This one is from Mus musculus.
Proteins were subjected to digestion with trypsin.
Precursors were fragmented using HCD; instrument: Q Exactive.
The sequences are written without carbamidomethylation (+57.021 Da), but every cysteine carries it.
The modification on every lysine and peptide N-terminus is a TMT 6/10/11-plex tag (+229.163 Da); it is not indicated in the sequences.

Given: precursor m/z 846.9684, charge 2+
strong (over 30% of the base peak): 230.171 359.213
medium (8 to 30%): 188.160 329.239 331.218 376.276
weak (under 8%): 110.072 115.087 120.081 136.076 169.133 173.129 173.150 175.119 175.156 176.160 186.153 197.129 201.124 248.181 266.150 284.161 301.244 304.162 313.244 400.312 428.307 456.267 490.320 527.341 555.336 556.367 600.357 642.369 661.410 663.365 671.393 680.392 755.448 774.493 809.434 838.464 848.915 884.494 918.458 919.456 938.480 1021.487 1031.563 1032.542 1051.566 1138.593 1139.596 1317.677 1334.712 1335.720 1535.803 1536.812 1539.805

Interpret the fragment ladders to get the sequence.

Neutral mass 1691.922 Da (precursor m/z 846.9684, 2+).

Beginning at water plus a proton (19.018), read the y ions from the C-terminus:
y1 376.276: +357.258 = K(+229.16)
y2 490.320: +114.044 = N
y3 680.392: +190.072 = W(+3.99)
y4 809.434: +129.042 = E
y5 938.480: +129.046 = E
y6 1051.566: +113.086 = L/I
y7 1138.593: +87.027 = S
y9 1334.712: +196.119 = a gap consistent with P + V
Delta (MH+ - last y): 358.22 = E with the terminal +229.16

b ions, from the N-terminus, starting at a proton (1.007):
b1 359.213: +358.206 = E with the terminal +229.16
b2 456.267: +97.054 = P
b3 555.336: +99.069 = V
b4 642.369: +87.033 = S
b5 755.448: +113.079 = L/I
b6 884.494: +129.046 = E

The peptide comes out as EPVSLEEW[Trp->Kynurenin]NK, calculated mass 1691.914 Da. The ladders do not distinguish L from I.

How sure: fairly confident, 90%
Fragment assignments:
* 230.171 = cleaved tag
* 359.213 = b1
* 331.218 = a1
* 376.276 = y1
* 490.320 = y2
* 680.392 = y3
* 1334.712 = y9
* 527.341 = a3
* 456.267 = b2
* 663.365 = y3-NH3
* 809.434 = y4
* 555.336 = b3
* 642.369 = b4
* 284.161 = internal PVS
* 1139.596 = y7 isotope
* 938.480 = y5
* 1138.593 = y7
* 884.494 = b6
* 1051.566 = y6
* 755.448 = b5
* 266.150 = internal PVS-H2O